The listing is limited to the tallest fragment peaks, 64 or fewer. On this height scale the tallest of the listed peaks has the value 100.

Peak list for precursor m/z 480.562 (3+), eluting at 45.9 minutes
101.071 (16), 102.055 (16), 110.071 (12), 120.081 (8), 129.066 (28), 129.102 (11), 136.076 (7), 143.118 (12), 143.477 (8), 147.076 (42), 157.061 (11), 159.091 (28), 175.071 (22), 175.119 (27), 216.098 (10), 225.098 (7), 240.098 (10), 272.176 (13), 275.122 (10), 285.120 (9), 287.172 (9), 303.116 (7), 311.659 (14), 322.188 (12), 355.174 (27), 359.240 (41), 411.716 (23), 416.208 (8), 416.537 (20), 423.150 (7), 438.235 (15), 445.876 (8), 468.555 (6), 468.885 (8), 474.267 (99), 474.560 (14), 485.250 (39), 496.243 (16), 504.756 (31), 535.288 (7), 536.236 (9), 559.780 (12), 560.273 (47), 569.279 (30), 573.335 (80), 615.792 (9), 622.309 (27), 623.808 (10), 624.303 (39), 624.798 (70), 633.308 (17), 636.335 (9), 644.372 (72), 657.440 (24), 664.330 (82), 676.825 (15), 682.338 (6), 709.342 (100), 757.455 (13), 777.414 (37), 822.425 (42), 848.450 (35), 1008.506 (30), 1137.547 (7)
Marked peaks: 709.342 -> y(5) | 624.798 -> y(9)-NH3^2 | 560.273 -> y(8)-H2O^2 | 147.076 -> a(2) | 822.425 -> y(6) | 624.303 -> y(9)-H2O^2 | 485.250 -> y(3) | 504.756 -> y(7)^2 | 569.279 -> y(8)^2 | 1008.506 -> y(7) | 159.091 -> immonium W | 175.119 -> y(1) | 355.174 -> y(5)^2 | 622.309 -> y(4) | 411.716 -> y(6)^2 | 175.071 -> b(2) | 633.308 -> y(9)^2 | 101.071 -> immonium Q | 496.243 -> y(7)-NH3^2 | 676.825 -> y(10)^2 | 311.659 -> y(4)^2 | 474.560 -> precursor-H2O^3 | 322.188 -> y(2) | 110.071 -> immonium H | 157.061 -> b(2)-H2O | 216.098 -> internal SQ | 285.120 -> b(3)-H2O | 120.081 -> immonium F | 1137.547 -> y(8) | 225.098 -> internal SH | 136.076 -> immonium Y
Candidate: SSQQ[+0.9840]WISHYFR - 99%
Modified residues: deamidation on Q4
Calculated mass: 1438.6630 Da
Share of listed intensity explained: 52%
Bond coverage: 10 of 10
Protein match: Condensin complex subunit 1 (dpy-28, Q9U2M1)
Taxon: Caenorhabditis elegans
Precursor neutral mass: 1438.664 Da
Residues the ladder does not order: none

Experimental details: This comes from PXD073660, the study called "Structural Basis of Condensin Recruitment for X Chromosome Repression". Sample origin: Caenorhabditis elegans. The sample: treatment: BS3 cross-linking; dose: 0.5 mM BS3; extract: in-gel trypsin digest of cross-linked bands. Enzymatic digestion was performed using trypsin. Mass spectrometer used: Orbitrap Ascend.